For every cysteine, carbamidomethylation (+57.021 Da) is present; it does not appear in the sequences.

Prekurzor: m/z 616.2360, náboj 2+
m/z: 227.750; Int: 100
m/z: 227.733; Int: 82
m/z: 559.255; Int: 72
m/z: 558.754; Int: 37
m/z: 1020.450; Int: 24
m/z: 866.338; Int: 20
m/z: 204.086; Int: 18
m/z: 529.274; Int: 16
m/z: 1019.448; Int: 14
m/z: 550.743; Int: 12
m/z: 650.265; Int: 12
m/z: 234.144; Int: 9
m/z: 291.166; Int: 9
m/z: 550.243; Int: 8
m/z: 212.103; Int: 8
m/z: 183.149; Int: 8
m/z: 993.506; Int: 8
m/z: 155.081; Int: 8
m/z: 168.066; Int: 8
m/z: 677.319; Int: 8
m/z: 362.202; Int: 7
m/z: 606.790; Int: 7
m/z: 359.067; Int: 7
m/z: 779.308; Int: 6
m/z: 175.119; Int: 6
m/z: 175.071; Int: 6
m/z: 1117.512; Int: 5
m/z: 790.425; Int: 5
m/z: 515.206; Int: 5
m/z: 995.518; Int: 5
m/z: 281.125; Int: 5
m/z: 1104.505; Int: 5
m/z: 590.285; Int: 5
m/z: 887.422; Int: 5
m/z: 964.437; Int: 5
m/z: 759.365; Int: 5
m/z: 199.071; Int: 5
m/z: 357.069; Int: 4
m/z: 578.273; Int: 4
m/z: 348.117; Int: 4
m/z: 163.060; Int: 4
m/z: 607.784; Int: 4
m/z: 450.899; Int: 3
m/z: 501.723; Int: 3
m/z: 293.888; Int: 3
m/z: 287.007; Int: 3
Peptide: DSYSECNSNR (confidence 90%)
Modifications: only the fixed ones
Formula: C46H70N16O22S
Mass error: +0.3 ppm
Intensity explained: 10%
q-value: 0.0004
Ions assigned: 175.07 [a2]; 175.12 [y1]; 348.12 [b3-H2O]; 515.21 [y8 2+]; 650.27 [y5]; 779.31 [y6]; 866.34 [y7]

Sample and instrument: The enzyme used for digestion was trypsin. Dissociation method: HCD.